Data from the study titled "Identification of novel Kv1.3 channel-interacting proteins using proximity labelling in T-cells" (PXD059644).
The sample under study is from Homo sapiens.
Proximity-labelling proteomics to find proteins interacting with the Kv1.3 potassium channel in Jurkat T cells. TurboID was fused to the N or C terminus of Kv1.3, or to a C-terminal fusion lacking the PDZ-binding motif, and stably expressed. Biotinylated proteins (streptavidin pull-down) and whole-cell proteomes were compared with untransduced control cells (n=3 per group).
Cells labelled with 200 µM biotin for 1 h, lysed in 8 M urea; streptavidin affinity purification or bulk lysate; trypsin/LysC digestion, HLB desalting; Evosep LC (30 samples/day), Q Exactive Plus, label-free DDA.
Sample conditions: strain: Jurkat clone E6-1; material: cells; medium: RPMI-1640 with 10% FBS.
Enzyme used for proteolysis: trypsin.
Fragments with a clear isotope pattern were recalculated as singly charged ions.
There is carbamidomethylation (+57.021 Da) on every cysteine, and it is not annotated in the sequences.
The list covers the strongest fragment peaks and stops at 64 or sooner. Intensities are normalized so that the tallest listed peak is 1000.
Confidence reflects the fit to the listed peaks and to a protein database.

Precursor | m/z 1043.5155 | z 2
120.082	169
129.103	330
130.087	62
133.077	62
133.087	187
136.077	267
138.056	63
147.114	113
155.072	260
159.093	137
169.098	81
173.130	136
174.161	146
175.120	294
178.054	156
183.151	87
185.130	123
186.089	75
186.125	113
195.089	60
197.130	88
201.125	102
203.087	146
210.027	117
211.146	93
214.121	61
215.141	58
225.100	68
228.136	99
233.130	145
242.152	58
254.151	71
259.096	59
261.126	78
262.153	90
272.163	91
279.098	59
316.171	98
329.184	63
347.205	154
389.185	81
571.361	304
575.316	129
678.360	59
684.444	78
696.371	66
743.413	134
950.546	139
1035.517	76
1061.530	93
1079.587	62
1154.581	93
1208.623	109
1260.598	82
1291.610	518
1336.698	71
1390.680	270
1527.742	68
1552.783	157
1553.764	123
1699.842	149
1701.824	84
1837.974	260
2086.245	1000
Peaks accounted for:
y1 +R 175.120
y3 +TA 347.205
y5 +LD 575.316
y9 1061.530
y11 +TE 1291.610
y12 +V 1390.680
y13 +H 1527.742
b2 +LA 185.130
b3 +S 272.163
b7 696.371
b3-H2O 254.151
b7-H2O 678.360
Best hit: LASLSSHVTELEEDLDTAR
Probability correct: 99%
PTMs: none; Formula: C87H144N24O35; Theoretical neutral mass: 2085.0226 Da; Mass error: -2.9 ppm; Explained intensity: 22%; Protein match: Liprin-alpha-1 (PPFIA1, Q13136); Location: 273-291; Stretches of unproven order: L1-A2, L4-S6, T9-E10, L11-D14, L15-D16, T17-A18
Probably mixed in: MALAFSEQEEHELPVLSR (2+, m/z 1043.52): b2 203.087, y2 262.153, b3 316.171, y5 571.361, y6 684.444, y8 950.546, y9 1079.587, y11 1336.698, y14 1699.842